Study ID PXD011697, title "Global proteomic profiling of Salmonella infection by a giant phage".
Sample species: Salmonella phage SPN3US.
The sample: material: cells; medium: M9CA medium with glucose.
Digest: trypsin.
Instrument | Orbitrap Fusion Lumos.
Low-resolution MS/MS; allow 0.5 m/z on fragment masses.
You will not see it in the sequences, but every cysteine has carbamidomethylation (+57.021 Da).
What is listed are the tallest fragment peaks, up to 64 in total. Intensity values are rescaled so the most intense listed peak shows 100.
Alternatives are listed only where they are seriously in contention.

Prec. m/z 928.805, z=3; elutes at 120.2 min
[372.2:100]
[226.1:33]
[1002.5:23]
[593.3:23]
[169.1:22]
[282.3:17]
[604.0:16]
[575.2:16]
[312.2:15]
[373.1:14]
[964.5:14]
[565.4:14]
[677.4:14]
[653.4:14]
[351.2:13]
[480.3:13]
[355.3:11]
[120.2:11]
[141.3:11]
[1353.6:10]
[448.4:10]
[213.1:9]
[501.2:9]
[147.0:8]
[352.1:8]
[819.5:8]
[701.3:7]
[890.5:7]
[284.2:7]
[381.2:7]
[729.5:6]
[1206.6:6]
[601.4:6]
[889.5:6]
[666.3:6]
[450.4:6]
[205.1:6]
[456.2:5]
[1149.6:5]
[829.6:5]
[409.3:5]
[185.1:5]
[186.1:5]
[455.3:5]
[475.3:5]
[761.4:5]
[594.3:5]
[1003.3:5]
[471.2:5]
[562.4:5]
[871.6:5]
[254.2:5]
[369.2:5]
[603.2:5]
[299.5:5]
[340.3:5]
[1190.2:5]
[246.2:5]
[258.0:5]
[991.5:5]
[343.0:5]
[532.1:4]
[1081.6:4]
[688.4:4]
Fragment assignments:
y1	147.0
y3	372.2
y6	653.4
y9	964.5
b4	471.2
b8	889.5
b9	1002.5
b10	1149.6
b11	1206.6
b11²⁺	604.0
b12	1353.6
b12²⁺	677.4
b14²⁺	761.4
y2-NH3	258.0
y3-NH3	355.3
imm. F	120.2
y3 M+1	373.1
b9 M+1	1003.3
Ranked matches:
  MPLEDFVGLFGM(+15.99)PALSVPDVPALPQQ | 90%
Modifications: oxidation on M12
Chemical formula: C128H198N28O37S2
Calculated mass: 2783.3914 Da
Explained intensity: 42%
Cleavages seen: 11 of 25
Precursor neutral mass: 2783.393 Da